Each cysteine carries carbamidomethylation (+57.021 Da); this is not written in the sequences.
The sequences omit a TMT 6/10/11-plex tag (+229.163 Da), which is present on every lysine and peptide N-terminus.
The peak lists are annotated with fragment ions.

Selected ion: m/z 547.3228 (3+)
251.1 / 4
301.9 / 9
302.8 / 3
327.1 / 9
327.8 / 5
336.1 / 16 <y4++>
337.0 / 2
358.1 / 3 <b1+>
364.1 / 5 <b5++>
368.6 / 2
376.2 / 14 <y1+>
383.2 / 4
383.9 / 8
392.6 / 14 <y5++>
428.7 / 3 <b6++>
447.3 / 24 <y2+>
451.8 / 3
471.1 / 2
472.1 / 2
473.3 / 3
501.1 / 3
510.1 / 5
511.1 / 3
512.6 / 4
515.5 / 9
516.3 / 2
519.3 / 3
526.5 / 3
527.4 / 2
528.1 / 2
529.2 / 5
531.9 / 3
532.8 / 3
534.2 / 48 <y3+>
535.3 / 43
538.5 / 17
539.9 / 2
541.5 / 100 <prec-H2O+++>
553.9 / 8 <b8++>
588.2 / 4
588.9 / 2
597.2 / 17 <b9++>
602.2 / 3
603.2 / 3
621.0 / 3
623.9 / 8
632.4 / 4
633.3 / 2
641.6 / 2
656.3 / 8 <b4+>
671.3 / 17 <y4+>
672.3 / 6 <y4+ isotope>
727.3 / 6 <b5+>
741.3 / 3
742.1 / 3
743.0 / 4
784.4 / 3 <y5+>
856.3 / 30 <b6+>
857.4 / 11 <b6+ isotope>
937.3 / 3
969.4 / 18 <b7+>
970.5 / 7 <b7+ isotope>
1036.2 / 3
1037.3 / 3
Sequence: QLGQAEIHSAK
Estimated probability: 0.99
Precursor mass error: +0.4 ppm | Intensity explained: 62% | Backbone bonds with an ion: 8 of 10 | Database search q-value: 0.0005 | Source protein: Membrane-associated guanylate kinase, WW and PDZ domain-containing protein 3 (Magi3, Q9EQJ9) | Organism: Mus musculus | Measured neutral mass: 1638.947 Da | Stretches of unproven order: L2-Q4

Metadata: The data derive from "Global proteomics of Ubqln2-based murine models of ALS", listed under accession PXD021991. The study covers Homo sapiens and Mus musculus. Experimental condition: material: hippocampus; tmt channels: Ubqln2 knockout and wild type littermates mixed; method: TMT10-plex SPS-MS3, Orbitrap Fusion; fraction: 6. Digestion was done with trypsin. MS2 fragmentation method: CID. Fragment m/z values are accurate only to about 0.5.